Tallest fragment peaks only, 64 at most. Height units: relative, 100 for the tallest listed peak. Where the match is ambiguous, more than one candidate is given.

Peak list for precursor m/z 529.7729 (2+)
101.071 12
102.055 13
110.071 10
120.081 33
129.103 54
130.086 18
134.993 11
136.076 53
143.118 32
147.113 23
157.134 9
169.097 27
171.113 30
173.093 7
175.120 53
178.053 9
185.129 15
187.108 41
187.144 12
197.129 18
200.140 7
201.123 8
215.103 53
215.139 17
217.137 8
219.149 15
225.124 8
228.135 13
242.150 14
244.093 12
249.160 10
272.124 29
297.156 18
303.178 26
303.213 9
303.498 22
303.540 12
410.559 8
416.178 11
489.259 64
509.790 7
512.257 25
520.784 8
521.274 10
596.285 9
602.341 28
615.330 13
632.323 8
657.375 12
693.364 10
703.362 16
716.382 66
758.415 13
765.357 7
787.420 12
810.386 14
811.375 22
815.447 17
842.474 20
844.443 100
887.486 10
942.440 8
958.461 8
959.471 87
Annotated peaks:
| m/z | ion |
|---|---|
| 101.071 | imm Q |
| 175.120 | y1 |
| 187.108 | a2 |
| 200.140 | internal NL-CO |
| 215.103 | b2 |
| 228.135 | internal NL |
| 244.093 | internal DGA |
| 272.124 | b3 |
| 303.178 | y2 |
| 489.259 | y3 |
| 602.341 | y4 |
| 716.382 | y5 |
| 787.420 | y6 |
| 844.443 | y7 |
| 942.440 | y8-NH3 |
| 959.471 | y8 |
Ranked matches:
- VDGANLWQR (secure)
PTMs: none
Molecular formula: C46H71N15O14
Calculated monoisotopic mass: 1057.5305 Da
Backbone bonds with an ion: 8 of 8
Order taken from the database: none

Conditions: In terms of species, the sample is from Cohnella sp. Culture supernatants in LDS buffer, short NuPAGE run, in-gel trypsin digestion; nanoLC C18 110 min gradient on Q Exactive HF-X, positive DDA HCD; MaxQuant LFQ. The sample: strain: 56 VKM B-36720; genome: JAZDQE000000000; material: culture supernatant (secretome); extract: in-gel tryptic digest. Digestion enzyme: trypsin. Fragmentation = HCD.